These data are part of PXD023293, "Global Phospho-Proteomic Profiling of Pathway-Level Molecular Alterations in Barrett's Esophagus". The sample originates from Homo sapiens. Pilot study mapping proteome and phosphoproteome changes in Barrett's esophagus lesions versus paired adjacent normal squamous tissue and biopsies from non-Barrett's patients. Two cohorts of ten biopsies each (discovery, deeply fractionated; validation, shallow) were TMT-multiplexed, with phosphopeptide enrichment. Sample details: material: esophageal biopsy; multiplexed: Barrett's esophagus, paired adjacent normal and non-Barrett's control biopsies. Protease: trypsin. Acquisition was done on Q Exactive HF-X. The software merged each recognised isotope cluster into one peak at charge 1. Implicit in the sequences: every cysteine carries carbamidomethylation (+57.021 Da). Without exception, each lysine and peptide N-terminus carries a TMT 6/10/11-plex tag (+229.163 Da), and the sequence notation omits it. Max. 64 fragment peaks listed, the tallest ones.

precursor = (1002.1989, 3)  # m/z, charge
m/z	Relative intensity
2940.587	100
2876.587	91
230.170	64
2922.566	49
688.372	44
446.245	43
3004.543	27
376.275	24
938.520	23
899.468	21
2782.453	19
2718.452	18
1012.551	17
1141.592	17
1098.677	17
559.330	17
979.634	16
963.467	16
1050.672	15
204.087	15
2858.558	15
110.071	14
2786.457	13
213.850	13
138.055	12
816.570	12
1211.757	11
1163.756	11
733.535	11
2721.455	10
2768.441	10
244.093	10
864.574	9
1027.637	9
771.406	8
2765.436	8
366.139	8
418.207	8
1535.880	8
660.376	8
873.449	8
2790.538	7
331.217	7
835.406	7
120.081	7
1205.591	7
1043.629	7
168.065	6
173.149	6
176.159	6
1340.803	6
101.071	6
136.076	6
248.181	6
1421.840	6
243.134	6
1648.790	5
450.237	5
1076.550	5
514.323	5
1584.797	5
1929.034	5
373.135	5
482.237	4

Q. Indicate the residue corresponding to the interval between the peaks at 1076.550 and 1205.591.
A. The match is glutamate (E): gap 129.041, residue mass 129.043.

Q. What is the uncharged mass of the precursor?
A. Take the m/z, subtract 1.00728, multiply what remains by 3, and you get 3003.575 Da.

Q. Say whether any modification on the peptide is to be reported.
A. Yes, namely oxidation on M5 and oxidation on M17.

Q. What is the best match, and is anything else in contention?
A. {"TDLEM[Oxidation]QIESLNEELAYM[Oxidation]KK": 0.99}

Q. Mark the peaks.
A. 101.071 immonium Q | 136.076 immonium Y | 230.170 intact tag | 331.217 b1 | 373.135 internal NEE | 376.275 y1 | 446.245 b2 | 559.330 b3 | 660.376 a4 | 688.372 b4 | 733.535 y2 | 771.406 b5-CH4SO | 816.570 y3-CH4SO | 835.406 b5 | 899.468 b6-CH4SO | 963.467 b6 | 979.634 y4-CH4SO | 1012.551 y13-H2O++ | 1043.629 y4 | 1050.672 y5-CH4SO | 1076.550 b7 | 1141.592 b8-CH4SO | 1163.756 y6-CH4SO | 1205.591 b8 | 1421.840 y8-CH4SO | 1535.880 y9-CH4SO | 1584.797 b12-CH4SO | 1648.790 b12 | 1929.034 y12

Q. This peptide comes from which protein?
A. Keratin, type I cytoskeletal 12 (KRT12, Q99456), residues 247 to 265 (shared; other genes: 1).

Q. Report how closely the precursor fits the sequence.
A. With a calculated m/z of 1002.1990, the error comes to -0.1 ppm.

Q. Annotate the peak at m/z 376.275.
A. The ion y1 gives the peak at m/z 376.275; it corresponds to the last residue (K), charge 1+.

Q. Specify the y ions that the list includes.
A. y1, y2, y4 and y12.